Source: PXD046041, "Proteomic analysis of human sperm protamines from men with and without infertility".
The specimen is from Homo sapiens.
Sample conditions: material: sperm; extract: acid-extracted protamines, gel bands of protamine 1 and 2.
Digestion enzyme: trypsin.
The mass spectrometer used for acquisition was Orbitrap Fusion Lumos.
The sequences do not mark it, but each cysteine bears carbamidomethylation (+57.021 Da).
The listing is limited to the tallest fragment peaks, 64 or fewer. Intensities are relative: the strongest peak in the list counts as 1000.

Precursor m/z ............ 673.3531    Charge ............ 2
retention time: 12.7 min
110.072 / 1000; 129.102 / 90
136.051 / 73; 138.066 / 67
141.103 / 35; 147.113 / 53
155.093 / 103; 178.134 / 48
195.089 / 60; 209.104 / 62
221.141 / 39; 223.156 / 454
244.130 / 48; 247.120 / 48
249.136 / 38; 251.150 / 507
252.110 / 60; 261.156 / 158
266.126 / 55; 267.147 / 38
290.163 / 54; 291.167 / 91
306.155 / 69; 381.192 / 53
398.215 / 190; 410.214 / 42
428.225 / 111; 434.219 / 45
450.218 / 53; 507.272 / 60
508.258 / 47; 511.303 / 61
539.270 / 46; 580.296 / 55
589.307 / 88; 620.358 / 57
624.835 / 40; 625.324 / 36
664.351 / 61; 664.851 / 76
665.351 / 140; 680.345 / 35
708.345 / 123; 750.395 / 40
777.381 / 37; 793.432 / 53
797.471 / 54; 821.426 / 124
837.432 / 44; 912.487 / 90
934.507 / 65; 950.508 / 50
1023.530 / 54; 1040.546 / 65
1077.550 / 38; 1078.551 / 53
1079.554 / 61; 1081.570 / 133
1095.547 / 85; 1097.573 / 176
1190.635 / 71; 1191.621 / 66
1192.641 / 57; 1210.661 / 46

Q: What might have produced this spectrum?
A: PAHQDKLQHGSK - 0.99

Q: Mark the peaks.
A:
110.072	immonium H
129.102	y1-H2O
141.103	a2
147.113	y1
291.167	y3
306.155	b3
410.214	y4-H2O
428.225	y4
434.219	b4
580.296	y10-H2O²⁺
589.307	y10²⁺
624.835	y11²⁺
664.351	prec-H2O²⁺
664.851	prec-NH3²⁺
797.471	y7
912.487	y8
1023.530	y9-NH3
1040.546	y9
1095.547	b10-NH3

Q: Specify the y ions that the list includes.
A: y1, y3, y4, y7, y8, y9, y10 and y11.

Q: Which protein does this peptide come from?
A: Semenogelin-1 (SEMG1, P04279), residues 240 to 251.

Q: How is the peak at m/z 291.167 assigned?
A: Identity of m/z 291.167: y3 - the last 3 residues (GSK), charge 1+.

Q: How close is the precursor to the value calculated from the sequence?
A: theoretical_mz=673.3522; error=+1.3 ppm.